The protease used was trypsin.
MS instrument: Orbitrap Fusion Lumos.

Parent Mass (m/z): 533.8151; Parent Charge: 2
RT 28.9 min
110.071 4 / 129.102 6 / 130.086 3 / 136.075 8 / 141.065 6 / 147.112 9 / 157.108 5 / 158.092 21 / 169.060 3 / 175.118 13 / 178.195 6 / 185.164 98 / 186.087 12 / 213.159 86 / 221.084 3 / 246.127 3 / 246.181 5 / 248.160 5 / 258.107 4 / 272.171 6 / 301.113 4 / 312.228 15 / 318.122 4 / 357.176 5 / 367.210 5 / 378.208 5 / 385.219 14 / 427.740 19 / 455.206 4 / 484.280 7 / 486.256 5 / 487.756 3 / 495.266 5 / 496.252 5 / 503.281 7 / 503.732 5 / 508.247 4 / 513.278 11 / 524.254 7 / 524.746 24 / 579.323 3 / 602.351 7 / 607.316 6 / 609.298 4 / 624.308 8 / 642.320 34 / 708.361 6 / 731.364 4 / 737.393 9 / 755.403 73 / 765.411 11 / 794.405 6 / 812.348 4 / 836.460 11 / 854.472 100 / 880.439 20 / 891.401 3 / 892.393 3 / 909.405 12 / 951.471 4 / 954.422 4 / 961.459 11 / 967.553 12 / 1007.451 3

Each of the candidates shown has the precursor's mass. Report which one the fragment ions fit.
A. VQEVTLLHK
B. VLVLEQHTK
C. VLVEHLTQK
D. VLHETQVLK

VLVLEQHTK, option B.

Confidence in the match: 0.99
Matched peaks:
mz,ion
110.071,H immonium
129.102,y1-H2O
130.086,y1-NH3
147.112,y1
185.164,a2
213.159,b2
248.160,y2
258.107,internal-EQ
312.228,b3
367.210,y3-H2O
378.208,y6^2
385.219,y3
427.740,y7^2
484.280,y8^2
495.266,y4-H2O
496.252,y4-NH3
508.247,internal-LEQH
513.278,y4
624.308,y5-H2O
642.320,y5
737.393,y6-H2O
755.403,y6
836.460,y7-H2O
854.472,y7
967.553,y8
Looks chimeric with: RPGC(cam)FLC(cam)R, 2+, precursor 533.26. Ions: y1 175.118, b6 731.364, y6 812.348, b7 891.401, y7 909.405